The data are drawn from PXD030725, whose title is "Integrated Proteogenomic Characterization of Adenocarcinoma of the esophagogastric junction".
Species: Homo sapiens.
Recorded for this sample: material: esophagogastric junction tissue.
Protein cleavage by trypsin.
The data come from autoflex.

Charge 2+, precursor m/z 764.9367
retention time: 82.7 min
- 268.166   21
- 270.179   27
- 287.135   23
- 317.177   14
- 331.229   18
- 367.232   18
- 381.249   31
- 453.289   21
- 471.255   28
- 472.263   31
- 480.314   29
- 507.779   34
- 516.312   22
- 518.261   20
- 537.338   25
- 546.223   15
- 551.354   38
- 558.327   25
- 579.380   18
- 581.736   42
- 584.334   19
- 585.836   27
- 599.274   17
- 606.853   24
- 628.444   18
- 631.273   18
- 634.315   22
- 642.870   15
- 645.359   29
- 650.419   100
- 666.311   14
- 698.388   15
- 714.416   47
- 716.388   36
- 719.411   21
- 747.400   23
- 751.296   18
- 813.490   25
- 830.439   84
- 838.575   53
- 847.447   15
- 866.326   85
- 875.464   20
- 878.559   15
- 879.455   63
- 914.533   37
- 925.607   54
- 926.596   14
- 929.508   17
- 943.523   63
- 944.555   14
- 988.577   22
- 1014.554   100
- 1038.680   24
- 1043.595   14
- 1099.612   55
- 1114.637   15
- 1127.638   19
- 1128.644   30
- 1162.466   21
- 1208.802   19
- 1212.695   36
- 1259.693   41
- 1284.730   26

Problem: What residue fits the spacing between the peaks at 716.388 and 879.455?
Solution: The step is 163.067; tyrosine (Y) has residue mass 163.063 and matches it.

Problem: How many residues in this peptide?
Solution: It has 15 residues.

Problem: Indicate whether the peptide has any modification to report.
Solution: Modifications to report: none.

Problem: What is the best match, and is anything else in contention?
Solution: AVVPLGLYTGQLALN
Reliability: firm

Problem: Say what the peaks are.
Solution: 268.166 internal PLG, 270.179 b3, 287.135 internal TGQ, 317.177 y3, 367.232 b4, 381.249 internal PLGL, 480.314 b5, 537.338 b6, 558.327 y5, 645.359 internal PLGLYT, 650.419 b7, 698.388 y7-H2O, 716.388 y7, 813.490 b8, 879.455 y8, 914.533 b9, 1099.612 b11, 1212.695 b12, 1259.693 y12

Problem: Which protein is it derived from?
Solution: Translocator protein (TSPO, P30536), residues 78 to 92.

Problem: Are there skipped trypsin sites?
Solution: Missed cleavages: none.

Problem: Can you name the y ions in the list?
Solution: y3, y5, y7, y8 and y12.